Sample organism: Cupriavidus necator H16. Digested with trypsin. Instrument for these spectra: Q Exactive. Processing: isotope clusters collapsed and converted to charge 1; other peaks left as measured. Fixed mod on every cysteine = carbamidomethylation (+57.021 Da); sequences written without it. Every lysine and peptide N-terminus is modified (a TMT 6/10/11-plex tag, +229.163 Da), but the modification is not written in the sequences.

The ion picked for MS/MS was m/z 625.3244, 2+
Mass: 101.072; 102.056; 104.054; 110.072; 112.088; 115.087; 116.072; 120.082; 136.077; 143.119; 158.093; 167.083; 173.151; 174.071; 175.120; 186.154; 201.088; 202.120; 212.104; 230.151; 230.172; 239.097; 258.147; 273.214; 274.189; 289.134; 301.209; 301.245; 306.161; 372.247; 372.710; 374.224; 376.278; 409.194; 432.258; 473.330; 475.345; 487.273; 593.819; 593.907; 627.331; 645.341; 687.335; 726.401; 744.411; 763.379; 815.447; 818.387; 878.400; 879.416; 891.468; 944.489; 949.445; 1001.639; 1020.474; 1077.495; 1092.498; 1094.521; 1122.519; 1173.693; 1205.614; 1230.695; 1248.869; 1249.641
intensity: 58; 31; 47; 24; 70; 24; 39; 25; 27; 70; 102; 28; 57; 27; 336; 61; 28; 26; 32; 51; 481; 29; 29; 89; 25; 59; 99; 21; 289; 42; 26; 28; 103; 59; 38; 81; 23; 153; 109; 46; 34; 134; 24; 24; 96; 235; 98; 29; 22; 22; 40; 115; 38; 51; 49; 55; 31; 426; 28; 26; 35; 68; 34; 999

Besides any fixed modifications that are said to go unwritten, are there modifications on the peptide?
The answer is no.

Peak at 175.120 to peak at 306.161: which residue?
They sit 131.041 apart, and that matches methionine (M) (residue mass 131.040).

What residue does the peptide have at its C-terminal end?
Arginine (R)

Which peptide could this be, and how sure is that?
AADGTVAEMR
Confidence in the match: 99%
Other contenders: nothing close

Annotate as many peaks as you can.
ion	m/z
imm. E	102.056
imm. M	104.054
imm. R-NH3	112.088
y1-NH3	158.093
y1	175.120
cleaved tag	230.172
internal GTV	258.147
a1	273.214
y2-NH3	289.134
b1	301.209
y2	306.161
b2	372.247
b3	487.273
b5-H2O	627.331
b5	645.341
b6-H2O	726.401
b6	744.411
y7	763.379
b7	815.447
y8	878.400
b8	944.489
y9	949.445
precursor	1249.641

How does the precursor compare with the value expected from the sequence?
Using the theoretical m/z of 625.3240, one obtains an error of +0.6 ppm.